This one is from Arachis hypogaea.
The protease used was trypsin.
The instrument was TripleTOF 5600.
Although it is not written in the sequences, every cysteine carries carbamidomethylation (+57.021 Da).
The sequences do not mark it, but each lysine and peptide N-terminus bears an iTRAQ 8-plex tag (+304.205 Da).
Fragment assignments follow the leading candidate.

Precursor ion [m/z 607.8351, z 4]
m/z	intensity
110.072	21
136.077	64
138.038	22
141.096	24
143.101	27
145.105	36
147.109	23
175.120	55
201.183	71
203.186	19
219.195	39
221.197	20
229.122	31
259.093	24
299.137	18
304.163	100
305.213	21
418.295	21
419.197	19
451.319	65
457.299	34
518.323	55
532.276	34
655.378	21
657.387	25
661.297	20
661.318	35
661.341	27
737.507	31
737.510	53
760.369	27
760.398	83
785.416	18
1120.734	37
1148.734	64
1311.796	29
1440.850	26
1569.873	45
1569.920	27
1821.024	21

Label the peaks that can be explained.
175.120 -> y1+; 304.163 -> y2+; 532.276 -> y4+; 661.318 -> y5+; 760.369 -> y6+; 737.510 -> b1+; 518.323 -> b4++; 1148.734 -> b5+; 1311.796 -> b6+; 1440.850 -> b7+; 1569.873 -> b8+; 1120.734 -> a5+; 259.093 -> int. EE; 299.137 -> int. PSN; 136.077 -> imm. Y; 305.213 -> cleaved tag

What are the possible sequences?
KPSNLYEEVVEIDER
ID confidence: 99%

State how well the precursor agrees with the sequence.
The deviation from the calculated m/z of 607.8349 is +0.3 ppm.

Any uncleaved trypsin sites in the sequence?
Count: 0.

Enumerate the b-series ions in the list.
b1, b4, b5, b6, b7 and b8.

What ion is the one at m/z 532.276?
m/z 532.276 represents y4+, namely the last 4 residues (IDER), charge 1+.